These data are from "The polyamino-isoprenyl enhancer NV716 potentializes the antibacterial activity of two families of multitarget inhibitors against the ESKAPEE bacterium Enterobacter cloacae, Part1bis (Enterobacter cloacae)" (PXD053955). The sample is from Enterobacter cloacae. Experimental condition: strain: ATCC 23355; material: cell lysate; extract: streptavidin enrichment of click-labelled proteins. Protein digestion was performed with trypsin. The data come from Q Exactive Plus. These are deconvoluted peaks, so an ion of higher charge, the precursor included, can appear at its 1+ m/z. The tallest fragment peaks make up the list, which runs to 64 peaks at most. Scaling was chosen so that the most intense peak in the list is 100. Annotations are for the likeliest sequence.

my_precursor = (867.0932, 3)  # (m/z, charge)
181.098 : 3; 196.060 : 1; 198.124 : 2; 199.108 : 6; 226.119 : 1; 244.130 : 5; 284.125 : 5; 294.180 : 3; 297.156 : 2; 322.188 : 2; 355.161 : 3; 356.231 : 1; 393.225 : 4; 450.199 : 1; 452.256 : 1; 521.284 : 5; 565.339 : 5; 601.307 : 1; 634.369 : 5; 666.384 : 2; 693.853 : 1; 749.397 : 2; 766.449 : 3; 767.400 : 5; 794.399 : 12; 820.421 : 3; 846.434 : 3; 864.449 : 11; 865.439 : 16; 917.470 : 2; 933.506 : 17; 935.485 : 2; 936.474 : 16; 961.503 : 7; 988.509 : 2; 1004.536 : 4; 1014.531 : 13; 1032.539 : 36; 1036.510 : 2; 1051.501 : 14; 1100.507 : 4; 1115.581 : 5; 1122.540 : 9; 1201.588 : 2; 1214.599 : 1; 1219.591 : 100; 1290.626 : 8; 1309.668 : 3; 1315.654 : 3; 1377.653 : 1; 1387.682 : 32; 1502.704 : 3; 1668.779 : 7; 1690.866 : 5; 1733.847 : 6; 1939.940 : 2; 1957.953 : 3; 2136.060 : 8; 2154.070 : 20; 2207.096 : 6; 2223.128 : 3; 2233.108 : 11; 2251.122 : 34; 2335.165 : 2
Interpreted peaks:
* 1219.591 = y11
* 1387.682 = y13
* 936.474 = y8
* 865.439 = y7
* 1051.501 = y9
* 794.399 = y6
* 1122.540 = y10
* 1290.626 = y12
* 199.108 = internal TP
* 244.130 = b3
* 284.125 = internal DPA
* 521.284 = y4
* 634.369 = y5
* 565.339 = internal PPVSAL
* 393.225 = y3
* 181.098 = internal TP-H2O
* 294.180 = internal PPV
* 1502.704 = y14
* 355.161 = internal APAD
* 1201.588 = y11-H2O
* 322.188 = y2
* 226.119 = b3-H2O
Likeliest peptide: AATPPVSALTM[+57.0215]DPAPADAAC[+57.0215]LQAFR (weak, 55%)
Measured neutral mass: 2598.258 Da